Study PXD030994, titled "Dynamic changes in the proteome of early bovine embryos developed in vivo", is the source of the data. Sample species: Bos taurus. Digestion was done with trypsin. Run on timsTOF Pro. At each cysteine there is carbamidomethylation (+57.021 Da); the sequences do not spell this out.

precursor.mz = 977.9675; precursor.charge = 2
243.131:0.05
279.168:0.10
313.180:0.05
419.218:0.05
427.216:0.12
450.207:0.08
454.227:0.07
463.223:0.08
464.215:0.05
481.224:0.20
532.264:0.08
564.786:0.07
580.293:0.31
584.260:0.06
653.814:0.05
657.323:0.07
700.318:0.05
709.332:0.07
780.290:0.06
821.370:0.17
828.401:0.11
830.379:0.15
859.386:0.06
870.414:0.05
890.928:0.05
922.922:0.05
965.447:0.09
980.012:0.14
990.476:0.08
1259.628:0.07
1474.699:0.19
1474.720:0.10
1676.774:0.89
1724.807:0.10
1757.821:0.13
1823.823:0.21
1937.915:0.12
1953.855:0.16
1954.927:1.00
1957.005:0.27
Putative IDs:
1. LETTSSAQFSHSVVSDFL (high)
Chemical formula: C86H131N21O31 | Mass error: -5.9 ppm | Intensity explained: 58% | Bonds covered: 7 of 17 | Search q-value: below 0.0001 | Protein match: Alpha-galactosidase (GLA, E1B725) | Measured neutral mass: 1953.920 Da | Order not fixed by the main ion series: L1-E2, T3-S5, S6-F9, S10-V13, S15-D16
Ions assigned: 279.168 -> y2, 481.224 -> y4, 580.293 -> y5, 990.476 -> y9, 243.131 -> b2, 532.264 -> b5, 965.447 -> b9, 1474.720 -> b14, 1676.774 -> b16, 1823.823 -> b17, 427.216 -> b4-H2O, 830.379 -> b16-NH3++, 1954.927 -> prec